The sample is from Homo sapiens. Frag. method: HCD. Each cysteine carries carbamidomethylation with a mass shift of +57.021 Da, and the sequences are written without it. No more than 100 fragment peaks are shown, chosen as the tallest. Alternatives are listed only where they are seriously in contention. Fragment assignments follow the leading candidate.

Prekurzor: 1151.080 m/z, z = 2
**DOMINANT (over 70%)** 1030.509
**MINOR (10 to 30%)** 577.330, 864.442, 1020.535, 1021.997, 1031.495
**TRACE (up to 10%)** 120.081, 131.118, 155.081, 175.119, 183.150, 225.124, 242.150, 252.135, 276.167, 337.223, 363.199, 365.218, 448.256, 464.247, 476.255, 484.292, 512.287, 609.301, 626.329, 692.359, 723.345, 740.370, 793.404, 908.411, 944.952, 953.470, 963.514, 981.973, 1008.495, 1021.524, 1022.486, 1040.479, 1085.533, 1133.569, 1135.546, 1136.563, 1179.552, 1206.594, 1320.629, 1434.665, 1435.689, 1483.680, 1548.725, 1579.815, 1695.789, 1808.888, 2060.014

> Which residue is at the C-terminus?
Arginine (R)

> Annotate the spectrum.
175.119 = y1, 276.167 = y2, 363.199 = y3, 464.247 = y4, 577.330 = y5, 692.359 = y6, 793.404 = y7, 864.442 = y8, 963.514 = y9, 1020.535 = y10, 1135.546 = y11, 1206.594 = y12, 1320.629 = y13, 1434.665 = y14, 1548.725 = y15, 1695.789 = y16, 1808.888 = y17, 953.470 = y18++, 981.973 = y19++, 2060.014 = y20, 1030.509 = y20++, 242.150 = b2, 944.952 = y18-NH3++, 1021.997 = y20-NH3++, 1085.533 = y21-H2O++, 225.124 = b2-NH3, 476.255 = b5-NH3, 155.081 = int. PG, 252.135 = int. PGP, 365.218 = int. PGPL, 512.287 = int. PGPLF, 626.329 = int. PGPLFN, 120.081 = Imm-F

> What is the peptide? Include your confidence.
1. IQPGPLFNNNADGVATDITSTR (99%)

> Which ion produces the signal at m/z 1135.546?
m/z: 1135.546 | Ion: y11 | Description: the last 11 residues (DGVATDITSTR), charge 1+

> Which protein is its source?
Zinc finger CCCH-type antiviral protein 1 (ZC3HAV1, Q7Z2W4), residues 422 to 443.